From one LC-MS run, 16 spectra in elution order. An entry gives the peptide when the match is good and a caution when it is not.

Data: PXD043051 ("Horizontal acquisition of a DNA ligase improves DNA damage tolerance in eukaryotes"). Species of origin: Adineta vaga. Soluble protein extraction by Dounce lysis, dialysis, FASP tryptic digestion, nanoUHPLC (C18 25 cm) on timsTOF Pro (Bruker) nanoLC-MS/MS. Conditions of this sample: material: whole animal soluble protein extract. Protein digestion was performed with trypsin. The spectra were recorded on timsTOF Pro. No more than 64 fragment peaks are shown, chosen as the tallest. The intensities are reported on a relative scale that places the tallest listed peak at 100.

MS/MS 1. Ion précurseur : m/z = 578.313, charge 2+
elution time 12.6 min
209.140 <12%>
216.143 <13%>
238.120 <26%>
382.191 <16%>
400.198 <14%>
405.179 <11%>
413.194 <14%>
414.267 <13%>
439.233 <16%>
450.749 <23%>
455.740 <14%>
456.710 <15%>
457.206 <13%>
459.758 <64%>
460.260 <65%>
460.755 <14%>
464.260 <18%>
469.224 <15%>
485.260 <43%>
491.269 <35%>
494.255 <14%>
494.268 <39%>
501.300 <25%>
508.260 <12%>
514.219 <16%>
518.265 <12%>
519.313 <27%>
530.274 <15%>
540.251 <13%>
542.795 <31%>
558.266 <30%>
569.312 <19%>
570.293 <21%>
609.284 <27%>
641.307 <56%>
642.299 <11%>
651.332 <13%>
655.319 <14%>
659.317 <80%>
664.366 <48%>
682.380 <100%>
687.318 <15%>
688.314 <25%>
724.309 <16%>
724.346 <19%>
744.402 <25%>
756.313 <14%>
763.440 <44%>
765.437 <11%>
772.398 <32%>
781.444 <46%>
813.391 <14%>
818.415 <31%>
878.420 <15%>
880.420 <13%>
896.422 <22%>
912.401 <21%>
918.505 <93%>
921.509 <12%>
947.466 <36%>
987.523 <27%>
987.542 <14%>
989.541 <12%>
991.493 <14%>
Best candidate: APS[Dehydrated]HVYSATLK
Confidence: 0.65
Other contenders: APSHVYSAT[Dehydrated]LK (confidence 0.25)
These differ only in where the modification sits.
Fragment annotation (best match): 519.31: y5; 682.38: y6 +Y; 781.44: y7 +V; 918.51: y8 +H; 459.76: y8++; 987.52: y9 +S[Dehydrated]; 494.27: y9++; 542.80: y10++ +P; 238.12: b3 +APS[Dehydrated]; 724.35: b7; 896.42: b9 +AT; 414.27: y4-H2O; 501.30: y5-H2O; 664.37: y6-H2O; 763.44: y7-H2O; 450.75: y8-H2O++; 485.26: y9-H2O++; 878.42: b9-H2O; 991.49: b10-H2O; 569.31: precursor-H2O++; 400.20: internal-HVY; 469.22: internal-S[Dehydrated]HVY; 460.26: y8++ 13C

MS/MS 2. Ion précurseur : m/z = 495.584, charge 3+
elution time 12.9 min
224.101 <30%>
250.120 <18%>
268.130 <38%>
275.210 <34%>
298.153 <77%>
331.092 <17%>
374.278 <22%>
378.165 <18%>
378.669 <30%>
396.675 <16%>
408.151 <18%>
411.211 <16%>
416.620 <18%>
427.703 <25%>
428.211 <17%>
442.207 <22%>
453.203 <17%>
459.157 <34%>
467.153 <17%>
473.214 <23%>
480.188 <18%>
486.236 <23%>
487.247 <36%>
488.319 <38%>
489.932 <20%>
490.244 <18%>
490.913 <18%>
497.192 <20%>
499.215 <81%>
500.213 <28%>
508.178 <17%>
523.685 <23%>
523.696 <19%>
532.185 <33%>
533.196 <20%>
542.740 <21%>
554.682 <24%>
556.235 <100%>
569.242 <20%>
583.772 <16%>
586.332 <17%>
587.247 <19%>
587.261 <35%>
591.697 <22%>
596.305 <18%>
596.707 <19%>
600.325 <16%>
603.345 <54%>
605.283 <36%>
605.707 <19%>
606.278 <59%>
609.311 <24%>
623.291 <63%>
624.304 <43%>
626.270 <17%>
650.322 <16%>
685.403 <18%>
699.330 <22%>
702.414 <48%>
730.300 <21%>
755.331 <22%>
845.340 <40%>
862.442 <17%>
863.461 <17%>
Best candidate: SPT[Dehydrated]AFHC[Carbamidomethyl]VDNVKK
Confidence: 0.50
Other contenders: S[Dehydrated]PTAFHC[Carbamidomethyl]VDNVKK (confidence 0.40)
These differ only in where the modification sits.
Fragment annotation (best match): 275.21: y2 +KK; 374.28: y3 +V; 488.32: y4 +N; 603.35: y5 +D; 702.41: y6 +V; 862.44: y7 +C[Carbamidomethyl]; 609.31: y10++ +AFH; 268.13: b3 +SPT[Dehydrated]; 486.24: b5 +AF; 623.29: b6 +H; 499.22: b9++ +C[Carbamidomethyl]VD; 556.24: b10++ +N; 250.12: b3-H2O; 605.28: b6-H2O

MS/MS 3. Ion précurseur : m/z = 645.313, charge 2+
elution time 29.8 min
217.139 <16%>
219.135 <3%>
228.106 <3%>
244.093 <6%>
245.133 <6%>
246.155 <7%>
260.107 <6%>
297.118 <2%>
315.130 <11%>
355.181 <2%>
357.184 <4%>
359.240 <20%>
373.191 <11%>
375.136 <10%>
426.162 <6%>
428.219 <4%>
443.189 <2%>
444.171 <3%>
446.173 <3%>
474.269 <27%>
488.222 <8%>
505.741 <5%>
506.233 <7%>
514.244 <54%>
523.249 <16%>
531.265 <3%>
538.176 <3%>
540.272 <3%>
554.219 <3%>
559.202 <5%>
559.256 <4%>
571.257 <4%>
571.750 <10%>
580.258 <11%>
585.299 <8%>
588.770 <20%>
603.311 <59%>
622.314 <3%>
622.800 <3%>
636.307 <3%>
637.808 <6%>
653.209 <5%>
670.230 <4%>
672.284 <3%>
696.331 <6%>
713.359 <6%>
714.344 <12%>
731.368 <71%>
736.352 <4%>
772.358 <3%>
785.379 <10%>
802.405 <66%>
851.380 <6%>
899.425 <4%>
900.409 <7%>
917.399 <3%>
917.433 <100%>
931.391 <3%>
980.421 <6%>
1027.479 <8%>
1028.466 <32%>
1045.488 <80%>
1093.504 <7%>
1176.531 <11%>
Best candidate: no reliable match

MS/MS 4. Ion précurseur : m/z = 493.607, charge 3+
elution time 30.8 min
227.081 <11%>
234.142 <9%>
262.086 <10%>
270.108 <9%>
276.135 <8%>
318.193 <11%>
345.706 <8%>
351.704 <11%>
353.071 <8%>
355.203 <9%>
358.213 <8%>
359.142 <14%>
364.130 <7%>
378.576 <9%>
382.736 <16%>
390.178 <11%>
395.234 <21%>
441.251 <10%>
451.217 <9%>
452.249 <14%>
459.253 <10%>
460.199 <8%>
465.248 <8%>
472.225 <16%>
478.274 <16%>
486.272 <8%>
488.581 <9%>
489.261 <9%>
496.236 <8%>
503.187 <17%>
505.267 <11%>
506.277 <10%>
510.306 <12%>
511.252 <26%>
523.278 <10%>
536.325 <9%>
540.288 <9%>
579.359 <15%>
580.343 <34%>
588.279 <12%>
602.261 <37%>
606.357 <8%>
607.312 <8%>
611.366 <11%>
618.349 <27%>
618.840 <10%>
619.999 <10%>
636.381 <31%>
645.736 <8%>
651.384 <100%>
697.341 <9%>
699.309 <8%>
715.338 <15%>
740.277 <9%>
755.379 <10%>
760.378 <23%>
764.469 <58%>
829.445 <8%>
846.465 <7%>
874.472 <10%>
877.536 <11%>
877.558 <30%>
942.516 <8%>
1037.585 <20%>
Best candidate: DKPTC[Carbamidomethyl]ILAK[Carbamidomethyl]TFK
Confidence: 0.60
Other contenders: DKPTC[Carbamidomethyl]ILAKTFK[Carbamidomethyl] (confidence 0.10)
These differ only in where the modification sits.
Fragment annotation (best match): 395.23: y3 +TFK; 580.34: y4 +K[Carbamidomethyl]; 651.38: y5 +A; 764.47: y6 +L; 382.74: y6++; 877.56: y7 +I; 1037.59: y8 +C[Carbamidomethyl]; 618.35: y10++ +PT; 602.26: b5; 715.34: b6 +I; 697.34: b6-H2O; 359.14: internal-PTC[Carbamidomethyl]; 472.23: internal-PTC[Carbamidomethyl]I

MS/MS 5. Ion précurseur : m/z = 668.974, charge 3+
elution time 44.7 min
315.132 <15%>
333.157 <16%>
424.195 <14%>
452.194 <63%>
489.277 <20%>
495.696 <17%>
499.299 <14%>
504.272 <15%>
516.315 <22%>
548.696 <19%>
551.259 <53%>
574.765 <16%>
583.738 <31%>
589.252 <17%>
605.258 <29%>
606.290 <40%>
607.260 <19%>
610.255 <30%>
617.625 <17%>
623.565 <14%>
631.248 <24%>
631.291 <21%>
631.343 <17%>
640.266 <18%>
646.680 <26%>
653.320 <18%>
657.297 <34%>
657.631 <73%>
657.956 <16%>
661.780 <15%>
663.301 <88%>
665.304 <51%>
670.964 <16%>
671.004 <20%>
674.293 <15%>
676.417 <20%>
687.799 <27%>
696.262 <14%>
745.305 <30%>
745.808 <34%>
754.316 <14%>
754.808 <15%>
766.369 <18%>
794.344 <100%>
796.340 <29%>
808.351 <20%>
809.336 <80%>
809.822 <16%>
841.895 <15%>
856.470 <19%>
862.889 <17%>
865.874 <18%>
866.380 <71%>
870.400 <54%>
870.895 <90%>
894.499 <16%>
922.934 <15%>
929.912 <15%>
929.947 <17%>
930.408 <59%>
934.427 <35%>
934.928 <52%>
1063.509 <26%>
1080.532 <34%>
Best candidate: HQDAVNEMGEQIDQLQK with a sodium ion in place of a proton (+21.982 Da); the site is not settled
Confidence: 0.90
Fragment annotation: 516.32: y4; 631.34: y5 +D; 1080.53: y9; 606.29: y10++ +M; 870.40: y15++; 934.43: y16++ +Q; 452.19: b4; 551.26: b5 +V; 665.30: b6 +N; 333.16: b6++; 794.34: b7 +E; 631.25: b11++; 687.80: b12++ +I; 745.31: b13++ +D; 809.34: b14++ +Q; 865.87: b15++ +L; 929.91: b16++ +Q; 1063.51: y9-NH3; 424.20: a4; 663.30: precursor-NH3+++; 315.13: internal-QDA; 745.81: b13++ 13C; 870.90: y15++ 13C; 934.93: y16++ 13C

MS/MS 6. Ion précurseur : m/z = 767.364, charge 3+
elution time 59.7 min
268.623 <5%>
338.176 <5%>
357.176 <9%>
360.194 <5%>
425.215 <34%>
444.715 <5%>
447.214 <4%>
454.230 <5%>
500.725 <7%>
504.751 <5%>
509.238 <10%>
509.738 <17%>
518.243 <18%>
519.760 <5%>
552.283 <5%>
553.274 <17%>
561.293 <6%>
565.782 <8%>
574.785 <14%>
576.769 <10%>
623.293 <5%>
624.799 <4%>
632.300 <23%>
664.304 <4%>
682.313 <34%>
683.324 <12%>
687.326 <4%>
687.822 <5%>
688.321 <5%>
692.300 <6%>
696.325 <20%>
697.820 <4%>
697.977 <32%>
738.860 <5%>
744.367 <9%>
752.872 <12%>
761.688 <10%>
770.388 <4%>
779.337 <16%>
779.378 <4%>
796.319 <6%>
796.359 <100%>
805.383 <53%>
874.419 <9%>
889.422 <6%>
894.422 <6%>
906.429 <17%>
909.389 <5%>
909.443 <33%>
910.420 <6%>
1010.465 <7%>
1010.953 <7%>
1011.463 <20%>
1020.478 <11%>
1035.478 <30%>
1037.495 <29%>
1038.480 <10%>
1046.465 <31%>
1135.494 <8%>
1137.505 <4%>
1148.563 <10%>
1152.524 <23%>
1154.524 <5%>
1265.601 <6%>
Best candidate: no peptide assigned

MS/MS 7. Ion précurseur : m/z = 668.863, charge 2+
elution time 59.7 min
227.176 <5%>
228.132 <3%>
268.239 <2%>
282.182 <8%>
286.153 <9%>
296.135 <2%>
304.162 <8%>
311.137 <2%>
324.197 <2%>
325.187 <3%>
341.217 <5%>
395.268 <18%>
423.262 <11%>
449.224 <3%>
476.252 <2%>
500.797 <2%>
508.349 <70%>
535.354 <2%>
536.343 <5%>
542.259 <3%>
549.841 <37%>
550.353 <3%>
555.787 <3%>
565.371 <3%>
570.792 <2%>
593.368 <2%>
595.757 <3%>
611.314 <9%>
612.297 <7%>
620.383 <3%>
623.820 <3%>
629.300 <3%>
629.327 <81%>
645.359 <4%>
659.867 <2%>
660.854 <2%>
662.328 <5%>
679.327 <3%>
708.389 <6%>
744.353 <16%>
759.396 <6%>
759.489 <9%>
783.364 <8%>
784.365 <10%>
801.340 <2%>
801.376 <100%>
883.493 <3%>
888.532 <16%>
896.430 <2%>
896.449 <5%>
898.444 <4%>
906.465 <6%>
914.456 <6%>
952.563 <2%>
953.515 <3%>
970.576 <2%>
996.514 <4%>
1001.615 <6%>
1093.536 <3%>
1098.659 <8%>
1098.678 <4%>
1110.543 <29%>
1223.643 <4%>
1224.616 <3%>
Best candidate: IIN[Ammonia-loss]VIGDPIDER
Confidence: 0.50
Fragment annotation: 304.16: y2 +ER; 629.33: y5 +PID; 744.35: y6 +D; 801.38: y7 +G; 914.46: y8 +I; 1110.54: y10 +N[Ammonia-loss]V; 1223.64: y11 +I; 227.18: b2 +II; 324.20: b3 +N[Ammonia-loss]; 423.26: b4 +V; 536.34: b5 +I; 593.37: b6 +G; 708.39: b7 +D; 286.15: y2-H2O; 611.31: y5-H2O; 612.30: y5-NH3; 783.36: y7-H2O; 896.45: y8-H2O; 449.22: y8-NH3++; 996.51: y9-NH3; 395.27: a4; 508.35: a5; 565.37: a6

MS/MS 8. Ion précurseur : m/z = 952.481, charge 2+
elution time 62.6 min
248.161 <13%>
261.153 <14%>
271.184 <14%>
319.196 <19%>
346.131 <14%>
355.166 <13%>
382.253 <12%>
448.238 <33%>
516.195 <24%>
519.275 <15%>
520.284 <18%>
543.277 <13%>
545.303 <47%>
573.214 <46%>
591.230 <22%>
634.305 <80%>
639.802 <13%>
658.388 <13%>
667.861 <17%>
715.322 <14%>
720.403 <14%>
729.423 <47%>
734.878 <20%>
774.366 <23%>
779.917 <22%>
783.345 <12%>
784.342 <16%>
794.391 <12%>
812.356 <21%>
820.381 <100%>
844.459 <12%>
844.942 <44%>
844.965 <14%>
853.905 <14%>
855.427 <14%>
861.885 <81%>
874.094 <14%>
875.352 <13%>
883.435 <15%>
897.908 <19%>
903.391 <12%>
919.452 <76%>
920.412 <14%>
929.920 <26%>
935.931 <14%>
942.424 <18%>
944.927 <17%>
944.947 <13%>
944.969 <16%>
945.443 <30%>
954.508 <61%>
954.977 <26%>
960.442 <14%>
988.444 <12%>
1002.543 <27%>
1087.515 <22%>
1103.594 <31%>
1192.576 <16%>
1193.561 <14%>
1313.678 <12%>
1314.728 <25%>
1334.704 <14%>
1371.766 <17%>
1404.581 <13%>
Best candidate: not identified

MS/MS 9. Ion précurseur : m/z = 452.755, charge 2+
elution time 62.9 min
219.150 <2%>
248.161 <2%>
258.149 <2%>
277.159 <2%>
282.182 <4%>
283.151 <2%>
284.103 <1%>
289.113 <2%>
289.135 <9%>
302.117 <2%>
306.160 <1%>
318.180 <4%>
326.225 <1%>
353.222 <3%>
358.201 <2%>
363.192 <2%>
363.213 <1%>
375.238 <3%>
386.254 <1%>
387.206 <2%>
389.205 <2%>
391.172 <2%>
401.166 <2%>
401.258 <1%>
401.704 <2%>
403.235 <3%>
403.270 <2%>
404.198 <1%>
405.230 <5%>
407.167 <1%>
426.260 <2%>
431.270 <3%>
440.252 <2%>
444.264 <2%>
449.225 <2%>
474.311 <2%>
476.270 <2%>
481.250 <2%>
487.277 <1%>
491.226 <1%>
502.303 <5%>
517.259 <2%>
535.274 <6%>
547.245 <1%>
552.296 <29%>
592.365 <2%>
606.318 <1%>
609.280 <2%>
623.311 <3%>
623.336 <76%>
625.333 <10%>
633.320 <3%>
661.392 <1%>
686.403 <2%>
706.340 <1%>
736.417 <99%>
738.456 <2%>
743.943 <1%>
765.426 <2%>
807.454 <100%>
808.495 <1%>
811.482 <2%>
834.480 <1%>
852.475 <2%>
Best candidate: PALAFVMR
Confidence: 0.99
Fragment annotation: 306.16: y2 +MR; 405.23: y3 +V; 552.30: y4 +F; 623.34: y5 +A; 736.42: y6 +L; 807.45: y7 +A; 282.18: b3 +PAL; 353.22: b4 +A; 289.14: y2-NH3; 535.27: y4-NH3; 606.32: y5-NH3; 318.18: internal-AFV; 403.24: internal-ALAF; 431.27: internal-LAFV; 449.23: internal-AFVM

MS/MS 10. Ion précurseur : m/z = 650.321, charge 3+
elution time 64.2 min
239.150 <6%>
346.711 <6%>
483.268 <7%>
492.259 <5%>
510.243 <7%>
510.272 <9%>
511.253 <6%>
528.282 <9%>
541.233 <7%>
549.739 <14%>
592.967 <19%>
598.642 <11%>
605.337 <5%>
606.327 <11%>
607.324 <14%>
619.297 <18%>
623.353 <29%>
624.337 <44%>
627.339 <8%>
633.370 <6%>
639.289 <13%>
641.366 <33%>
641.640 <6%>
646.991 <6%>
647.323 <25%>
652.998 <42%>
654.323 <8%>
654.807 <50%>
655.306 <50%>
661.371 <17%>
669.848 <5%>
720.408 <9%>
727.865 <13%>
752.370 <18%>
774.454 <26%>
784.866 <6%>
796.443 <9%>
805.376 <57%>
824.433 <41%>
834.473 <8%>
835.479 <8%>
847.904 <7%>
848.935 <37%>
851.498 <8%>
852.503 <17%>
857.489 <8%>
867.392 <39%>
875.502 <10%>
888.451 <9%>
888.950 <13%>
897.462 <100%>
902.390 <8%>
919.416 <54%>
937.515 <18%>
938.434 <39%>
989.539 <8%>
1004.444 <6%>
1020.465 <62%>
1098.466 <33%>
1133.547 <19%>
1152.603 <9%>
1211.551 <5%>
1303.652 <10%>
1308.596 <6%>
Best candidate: unidentified

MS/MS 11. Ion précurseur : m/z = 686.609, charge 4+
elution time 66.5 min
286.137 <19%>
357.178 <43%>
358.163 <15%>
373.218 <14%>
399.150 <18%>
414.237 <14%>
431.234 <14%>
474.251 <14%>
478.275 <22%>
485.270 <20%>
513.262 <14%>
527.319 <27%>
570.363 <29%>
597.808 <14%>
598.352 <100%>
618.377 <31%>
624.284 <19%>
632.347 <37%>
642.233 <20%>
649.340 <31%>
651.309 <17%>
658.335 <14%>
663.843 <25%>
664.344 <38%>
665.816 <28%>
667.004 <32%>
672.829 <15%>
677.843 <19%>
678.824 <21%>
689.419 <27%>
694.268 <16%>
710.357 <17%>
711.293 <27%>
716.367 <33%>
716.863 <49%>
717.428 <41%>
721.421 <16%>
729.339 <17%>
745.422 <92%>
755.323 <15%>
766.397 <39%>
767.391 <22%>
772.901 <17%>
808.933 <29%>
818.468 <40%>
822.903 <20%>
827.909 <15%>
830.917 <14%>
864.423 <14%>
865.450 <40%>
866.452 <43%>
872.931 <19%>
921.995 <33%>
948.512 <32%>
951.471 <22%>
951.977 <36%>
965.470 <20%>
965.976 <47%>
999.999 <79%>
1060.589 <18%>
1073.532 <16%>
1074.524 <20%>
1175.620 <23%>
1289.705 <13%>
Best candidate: LKGDIAFPSAT[Dehydrated]ENEIDIEEAKELTK
Confidence: 0.50
Other contenders: LKGDIAFPS[Dehydrated]ATENEIDIEEAKELTK (confidence 0.35)
These differ only in where the modification sits.
Fragment annotation (best match): 618.38: y5; 689.42: y6 +A; 818.47: y7 +E; 474.25: y8++ +E; 1060.59: y9 +I; 1175.62: y10 +D; 766.40: y13++ +NEI; 830.92: y14++ +E; 951.47: y17++ +SAT[Dehydrated]; 1000.00: y18++ +P; 667.00: y18+++; 1073.53: y19++ +F; 658.34: y24++++; 414.24: b4; 527.32: b5 +I; 598.35: b6 +A; 745.42: b7 +F; 373.22: b7++; 663.84: b13++; 866.45: b24+++; 597.81: b12-H2O++; 570.36: a6; 717.43: a7; 357.18: internal-NEI; 358.16: internal-EID; 664.34: b13++ 13C; 951.98: y17++ 13C

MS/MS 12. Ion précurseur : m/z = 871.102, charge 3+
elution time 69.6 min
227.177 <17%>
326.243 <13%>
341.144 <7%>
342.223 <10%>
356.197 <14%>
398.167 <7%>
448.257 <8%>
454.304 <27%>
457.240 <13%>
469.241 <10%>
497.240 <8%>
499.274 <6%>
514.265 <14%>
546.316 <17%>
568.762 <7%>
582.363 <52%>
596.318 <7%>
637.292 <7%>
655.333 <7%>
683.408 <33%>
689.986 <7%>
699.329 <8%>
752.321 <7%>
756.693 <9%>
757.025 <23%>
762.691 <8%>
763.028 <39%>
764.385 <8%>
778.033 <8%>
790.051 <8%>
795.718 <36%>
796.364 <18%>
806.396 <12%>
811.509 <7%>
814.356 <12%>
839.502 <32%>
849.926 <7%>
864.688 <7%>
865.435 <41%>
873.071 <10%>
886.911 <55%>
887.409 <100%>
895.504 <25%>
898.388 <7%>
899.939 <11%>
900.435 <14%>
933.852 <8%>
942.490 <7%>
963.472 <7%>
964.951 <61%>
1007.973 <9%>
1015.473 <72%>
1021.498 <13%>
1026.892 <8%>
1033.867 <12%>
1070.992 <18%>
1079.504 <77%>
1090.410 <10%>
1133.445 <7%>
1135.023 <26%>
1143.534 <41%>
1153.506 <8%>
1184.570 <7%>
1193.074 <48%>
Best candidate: none found

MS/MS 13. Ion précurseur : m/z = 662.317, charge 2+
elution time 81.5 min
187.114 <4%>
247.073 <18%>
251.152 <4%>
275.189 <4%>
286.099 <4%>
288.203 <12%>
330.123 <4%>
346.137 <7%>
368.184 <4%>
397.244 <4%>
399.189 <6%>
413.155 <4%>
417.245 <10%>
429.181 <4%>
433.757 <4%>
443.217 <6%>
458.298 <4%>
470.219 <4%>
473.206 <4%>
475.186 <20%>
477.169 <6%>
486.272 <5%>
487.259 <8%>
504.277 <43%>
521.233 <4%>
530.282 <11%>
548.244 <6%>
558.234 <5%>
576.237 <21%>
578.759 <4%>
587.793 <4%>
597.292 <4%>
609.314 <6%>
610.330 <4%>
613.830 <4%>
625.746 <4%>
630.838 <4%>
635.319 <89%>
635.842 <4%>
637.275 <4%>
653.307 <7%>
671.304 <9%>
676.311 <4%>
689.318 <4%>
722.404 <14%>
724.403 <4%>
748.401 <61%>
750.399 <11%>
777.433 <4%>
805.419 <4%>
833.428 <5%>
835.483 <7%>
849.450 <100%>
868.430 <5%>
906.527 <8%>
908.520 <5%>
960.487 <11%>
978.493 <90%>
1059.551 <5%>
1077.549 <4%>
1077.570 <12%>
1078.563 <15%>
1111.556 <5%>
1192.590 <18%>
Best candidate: MDVETLM[Oxidation]AELR
Confidence: 0.99
Fragment annotation: 288.20: y2 +LR; 417.25: y3 +E; 635.32: y5 +M[Oxidation]A; 748.40: y6 +L; 849.45: y7 +T; 978.49: y8 +E; 1077.57: y9 +V; 1192.59: y10 +D; 247.07: b2 +MD; 475.19: b4 +VE; 576.24: b5 +T; 689.32: b6 +L; 960.49: y8-H2O; 1059.55: y9-H2O; 530.28: y9-H2O++; 587.79: y10-H2O++; 671.30: b6-H2O; 653.31: precursor-H2O++

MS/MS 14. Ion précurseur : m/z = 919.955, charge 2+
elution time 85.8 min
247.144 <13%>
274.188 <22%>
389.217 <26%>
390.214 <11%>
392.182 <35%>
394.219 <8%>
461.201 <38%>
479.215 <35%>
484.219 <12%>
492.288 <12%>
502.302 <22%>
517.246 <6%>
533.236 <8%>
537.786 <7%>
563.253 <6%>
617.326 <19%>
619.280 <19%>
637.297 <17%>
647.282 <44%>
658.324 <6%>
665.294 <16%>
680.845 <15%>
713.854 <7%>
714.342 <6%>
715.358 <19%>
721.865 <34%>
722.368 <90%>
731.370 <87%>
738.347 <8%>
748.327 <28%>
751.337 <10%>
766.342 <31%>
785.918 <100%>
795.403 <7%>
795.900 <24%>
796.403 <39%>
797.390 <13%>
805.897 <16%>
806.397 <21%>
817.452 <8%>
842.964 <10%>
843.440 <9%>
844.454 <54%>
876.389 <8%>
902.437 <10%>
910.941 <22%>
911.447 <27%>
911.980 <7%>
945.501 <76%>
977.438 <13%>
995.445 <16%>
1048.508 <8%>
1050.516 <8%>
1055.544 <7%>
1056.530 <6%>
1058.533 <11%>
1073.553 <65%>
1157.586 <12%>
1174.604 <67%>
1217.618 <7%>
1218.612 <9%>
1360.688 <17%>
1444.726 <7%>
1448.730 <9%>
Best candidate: DLYSWTQTIGD[Carbamidomethyl]IDVR
Confidence: 0.60
Fragment annotation: 274.19: y2 +VR; 389.22: y3 +D; 502.30: y4 +I; 731.37: y6 +GD[Carbamidomethyl]; 844.45: y7 +I; 945.50: y8 +T; 1073.55: y9 +Q; 1174.60: y10 +T; 1360.69: y11 +W; 680.85: y11++; 805.90: y13++ +YS; 392.18: b3 +DLY; 479.22: b4 +S; 665.29: b5 +W; 766.34: b6 +T; 995.45: b8 +QT; 714.34: y6-NH3; 1055.54: y9-H2O; 1056.53: y9-NH3; 1157.59: y10-NH3; 715.36: y12-H2O++; 797.39: y13-NH3++; 461.20: b4-H2O; 647.28: b5-H2O; 748.33: b6-H2O; 876.39: b7-H2O; 977.44: b8-H2O; 637.30: a5; 738.35: a6; 910.94: precursor-H2O++; 806.40: y13++ 13C; 911.45: precursor-H2O++ 13C

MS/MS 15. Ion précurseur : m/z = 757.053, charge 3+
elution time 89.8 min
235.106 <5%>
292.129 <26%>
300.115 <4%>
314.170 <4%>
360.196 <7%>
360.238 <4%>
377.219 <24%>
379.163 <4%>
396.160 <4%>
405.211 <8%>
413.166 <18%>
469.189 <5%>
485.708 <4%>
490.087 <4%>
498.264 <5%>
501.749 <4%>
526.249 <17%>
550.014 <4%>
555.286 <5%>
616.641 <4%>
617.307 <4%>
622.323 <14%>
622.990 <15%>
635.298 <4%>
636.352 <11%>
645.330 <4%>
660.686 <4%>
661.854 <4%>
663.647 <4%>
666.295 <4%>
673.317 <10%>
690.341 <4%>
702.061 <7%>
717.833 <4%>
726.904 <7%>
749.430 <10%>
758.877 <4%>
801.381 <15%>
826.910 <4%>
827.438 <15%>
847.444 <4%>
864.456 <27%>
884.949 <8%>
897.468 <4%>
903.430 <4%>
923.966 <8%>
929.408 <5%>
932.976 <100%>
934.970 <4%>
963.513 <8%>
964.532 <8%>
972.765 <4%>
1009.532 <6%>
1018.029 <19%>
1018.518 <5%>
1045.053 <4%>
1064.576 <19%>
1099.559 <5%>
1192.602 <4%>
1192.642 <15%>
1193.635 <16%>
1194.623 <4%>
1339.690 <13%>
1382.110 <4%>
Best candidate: AYGLPDAELFQTVDLFEK[Carbamidomethyl]R
Confidence: 0.70
Fragment annotation: 360.24: y2 +K[Carbamidomethyl]R; 636.35: y4 +FE; 749.43: y5 +L; 864.46: y6 +D; 963.51: y7 +V; 1064.58: y8 +T; 1192.64: y9 +Q; 1339.69: y10 +F; 726.90: y11++ +L; 932.98: y15++; 1018.03: y17++ +GL; 1099.56: y18++ +Y; 235.11: b2 +AY; 292.13: b3 +G; 405.21: b4 +L; 847.44: y6-NH3; 661.85: y10-NH3++; 923.97: y15-H2O++; 1009.53: y17-NH3++; 377.22: a4; 314.17: internal-AEL; 413.17: internal-PDAE; 526.25: internal-PDAEL; 673.32: internal-PDAELF

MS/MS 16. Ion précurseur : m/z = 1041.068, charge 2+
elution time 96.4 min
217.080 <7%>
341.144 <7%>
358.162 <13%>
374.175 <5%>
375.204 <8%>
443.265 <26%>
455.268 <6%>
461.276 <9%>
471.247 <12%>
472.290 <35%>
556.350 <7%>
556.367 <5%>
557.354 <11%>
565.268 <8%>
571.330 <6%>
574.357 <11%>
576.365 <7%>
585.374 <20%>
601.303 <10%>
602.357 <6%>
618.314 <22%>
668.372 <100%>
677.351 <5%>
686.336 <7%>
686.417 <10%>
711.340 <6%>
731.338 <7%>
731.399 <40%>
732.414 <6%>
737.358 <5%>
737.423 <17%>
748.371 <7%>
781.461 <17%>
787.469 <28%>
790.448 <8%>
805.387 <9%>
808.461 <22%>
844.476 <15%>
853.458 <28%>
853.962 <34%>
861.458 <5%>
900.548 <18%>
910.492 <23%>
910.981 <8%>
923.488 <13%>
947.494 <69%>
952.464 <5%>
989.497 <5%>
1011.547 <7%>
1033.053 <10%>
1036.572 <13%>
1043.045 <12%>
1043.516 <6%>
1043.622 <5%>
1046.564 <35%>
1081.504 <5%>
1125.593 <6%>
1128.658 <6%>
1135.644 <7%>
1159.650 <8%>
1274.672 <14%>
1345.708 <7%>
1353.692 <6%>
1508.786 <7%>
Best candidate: LFNPEFGFEVLTTLPVTR as its M+1 isotope
Confidence: 0.99
Fragment annotation: 472.29: y4; 585.37: y5 +L; 686.42: y6 +T; 787.47: y7 +T; 900.55: y8 +L; 1128.66: y10 +EV; 853.46: y15++; 910.49: y16++ +N; 375.20: b3 +LFN; 601.30: b5 +PE; 748.37: b6 +F; 805.39: b7 +G; 952.46: b8 +F; 1081.50: b9 +E; 455.27: y4-NH3; 731.40: y13-H2O++; 731.34: b6-NH3; 341.14: internal-NPE; 374.18: internal-PEF; 853.96: y15++ 13C